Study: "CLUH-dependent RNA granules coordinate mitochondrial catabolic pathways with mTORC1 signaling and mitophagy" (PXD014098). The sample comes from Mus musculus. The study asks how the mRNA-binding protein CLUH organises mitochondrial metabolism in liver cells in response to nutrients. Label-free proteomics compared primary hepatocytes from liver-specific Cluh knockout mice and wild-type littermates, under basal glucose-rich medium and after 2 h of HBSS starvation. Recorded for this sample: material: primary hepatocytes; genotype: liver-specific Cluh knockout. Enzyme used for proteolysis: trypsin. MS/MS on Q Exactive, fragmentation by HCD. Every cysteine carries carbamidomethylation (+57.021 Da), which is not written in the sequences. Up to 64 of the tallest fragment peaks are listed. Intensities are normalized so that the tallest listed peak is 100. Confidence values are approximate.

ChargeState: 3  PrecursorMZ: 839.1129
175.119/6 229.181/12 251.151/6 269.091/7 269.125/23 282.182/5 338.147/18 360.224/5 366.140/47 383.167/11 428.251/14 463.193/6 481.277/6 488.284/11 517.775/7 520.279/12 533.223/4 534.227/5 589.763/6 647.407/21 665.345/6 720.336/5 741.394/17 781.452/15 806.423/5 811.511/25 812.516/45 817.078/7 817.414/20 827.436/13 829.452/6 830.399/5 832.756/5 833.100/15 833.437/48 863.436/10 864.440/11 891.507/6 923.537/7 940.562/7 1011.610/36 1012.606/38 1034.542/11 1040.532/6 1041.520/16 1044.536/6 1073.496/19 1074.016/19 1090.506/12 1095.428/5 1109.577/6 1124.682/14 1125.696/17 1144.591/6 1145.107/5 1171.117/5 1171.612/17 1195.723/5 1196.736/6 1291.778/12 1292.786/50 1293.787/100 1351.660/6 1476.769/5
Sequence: ARAHGVVVEDITVEQAFRQAYR [90%]
Modified residues: none
Formula: C110H175N35O33
Calculated monoisotopic mass: 2514.3092 Da
Precursor error: +3.1 ppm
Matched intensity: 17%
Cleavages seen: 6 of 21
Protein's organism: Mus musculus
Neutral mass: 2514.317 Da
Order not fixed by the main ion series: A1-R2, A3-H4, G5-V8, E9-D10, I11-E14, Q15-Y21
Fragment ions: y1 = 175.119; b10++ = 517.775; y8++ = 520.279; y12++ = 741.394; b16-H2O++ = 829.452; precursor-H2O+++ = 833.100; precursor-NH3+++ = 833.437; y14++ = 863.436; b10 = 1034.542; y18++ = 1040.532; y20++ = 1144.591; b21++ = 1171.117; y11-NH3 = 1351.660; b14 = 1476.769